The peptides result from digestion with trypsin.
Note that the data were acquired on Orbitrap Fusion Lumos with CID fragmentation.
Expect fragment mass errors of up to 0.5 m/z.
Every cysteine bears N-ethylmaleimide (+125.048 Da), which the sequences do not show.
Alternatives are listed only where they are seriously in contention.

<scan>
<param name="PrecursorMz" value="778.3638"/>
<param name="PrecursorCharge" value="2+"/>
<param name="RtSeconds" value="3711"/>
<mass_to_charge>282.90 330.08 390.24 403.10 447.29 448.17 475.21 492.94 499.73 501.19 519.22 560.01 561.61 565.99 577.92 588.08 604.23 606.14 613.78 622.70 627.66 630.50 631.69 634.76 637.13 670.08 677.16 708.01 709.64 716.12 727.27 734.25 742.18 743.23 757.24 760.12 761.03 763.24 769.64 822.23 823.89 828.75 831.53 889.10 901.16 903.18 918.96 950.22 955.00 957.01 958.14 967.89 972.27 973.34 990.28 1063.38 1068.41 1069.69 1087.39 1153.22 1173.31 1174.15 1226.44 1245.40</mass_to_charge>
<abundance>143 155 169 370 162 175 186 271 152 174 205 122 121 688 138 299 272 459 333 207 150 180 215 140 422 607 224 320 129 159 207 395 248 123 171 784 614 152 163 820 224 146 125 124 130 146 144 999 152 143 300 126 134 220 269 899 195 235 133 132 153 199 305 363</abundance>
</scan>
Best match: TDLYLQNAAYCR
Confidence: 99%
Modifications: only the fixed ones; Formula: C68H102N18O22S; Calculated mass: 1554.7137 Da; Error: -0.4 ppm; Share of listed intensity explained: 48%; Backbone bonds with an ion: 9 of 11; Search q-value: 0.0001; Precursor neutral mass: 1554.713 Da; Order not shown by the fragments: T1-D2, C11-R12
Assignments: y2 at 403.10; y3 at 565.99; y4 at 637.13; y5 at 708.01; y6 at 822.23; y7 at 950.22; y8 at 1063.38; y9 at 1226.44; y9^2 at 613.78; y10^2 at 670.08; b3 at 330.08; b4 at 492.94; b5 at 606.14; b6 at 734.25; b9 at 990.28; b5-H2O at 588.08; b6-H2O at 716.12; b9-H2O at 972.27; b9-NH3 at 973.34